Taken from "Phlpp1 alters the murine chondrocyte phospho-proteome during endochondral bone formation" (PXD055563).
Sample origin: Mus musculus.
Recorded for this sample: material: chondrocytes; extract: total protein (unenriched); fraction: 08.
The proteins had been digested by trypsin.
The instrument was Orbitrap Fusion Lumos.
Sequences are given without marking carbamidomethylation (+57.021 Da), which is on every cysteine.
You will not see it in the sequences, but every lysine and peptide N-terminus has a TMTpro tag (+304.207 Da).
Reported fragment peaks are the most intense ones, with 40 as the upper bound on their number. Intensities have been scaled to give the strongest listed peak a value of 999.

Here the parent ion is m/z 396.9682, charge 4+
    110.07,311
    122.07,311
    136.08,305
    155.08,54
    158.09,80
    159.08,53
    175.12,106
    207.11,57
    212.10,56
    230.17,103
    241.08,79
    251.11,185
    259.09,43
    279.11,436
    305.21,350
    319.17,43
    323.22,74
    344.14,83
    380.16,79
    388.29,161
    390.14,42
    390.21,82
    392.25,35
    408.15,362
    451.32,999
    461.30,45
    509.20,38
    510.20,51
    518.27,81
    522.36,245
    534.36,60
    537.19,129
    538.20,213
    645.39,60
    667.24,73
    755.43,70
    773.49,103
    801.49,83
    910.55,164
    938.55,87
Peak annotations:
175.12	y1 +R
319.17	y3 +SG
390.21	y4 +A
518.27	y6 +GA
801.49	b5
938.55	b6 +H
158.09	y1-NH3
392.25	b5-H2O^2
773.49	a5
910.55	a6
110.07	imm(H)
305.21	whole tag
Best hit: VRPSGHEGAASGR (confidence 85%)
Monoisotopic mass: 1583.8453 Da
Precursor mass error: -1.0 ppm
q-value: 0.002
Observed mass: 1583.844 Da
Peptide ends: one end was not made by the enzyme